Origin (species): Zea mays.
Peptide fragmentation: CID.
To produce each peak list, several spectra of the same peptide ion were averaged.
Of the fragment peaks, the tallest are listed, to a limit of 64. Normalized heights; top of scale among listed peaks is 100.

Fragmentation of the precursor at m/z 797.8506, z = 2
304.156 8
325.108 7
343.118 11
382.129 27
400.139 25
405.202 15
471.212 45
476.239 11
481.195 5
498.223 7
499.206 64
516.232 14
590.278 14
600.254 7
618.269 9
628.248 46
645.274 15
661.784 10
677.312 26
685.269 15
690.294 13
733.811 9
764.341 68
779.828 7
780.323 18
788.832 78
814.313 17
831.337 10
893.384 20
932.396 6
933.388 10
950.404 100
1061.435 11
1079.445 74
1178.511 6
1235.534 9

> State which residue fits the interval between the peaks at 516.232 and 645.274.
Between the peaks lies a gap of 129.042, matching glutamate (E), for which the residue mass is 129.043.

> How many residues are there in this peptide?
Number of residues: 16.

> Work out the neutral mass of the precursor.
Multiplying (m/z − 1.00728) by 2 gives a neutral mass of 1593.687 Da.

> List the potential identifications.
QSGSGVEGESSNATER
ID confidence: firm, 99%

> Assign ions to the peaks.
304.16  y2
343.12  b4-NH3
400.14  b5-NH3
405.20  y3
476.24  y4
498.22  b6-H2O
499.21  b6-NH3
516.23  b6
590.28  y5
618.27  y12++
628.25  b7-NH3
645.27  b7
661.78  y13++
677.31  y6
685.27  b8-NH3
690.29  y14++
733.81  y15++
764.34  y7
788.83  precursor-H2O++
814.31  b9-NH3
831.34  b9
893.38  y8
932.40  y9-H2O
950.40  y9
1061.44  y10-H2O
1079.45  y10
1178.51  y11
1235.53  y12

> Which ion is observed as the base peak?
That's y9 at m/z 950.404, in other words the last 9 residues (GESSNATER), charge 1+.

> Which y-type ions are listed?
y2, y3, y4, y5, y6, y7, y8, y9, y10, y11, y12, y13, y14 and y15.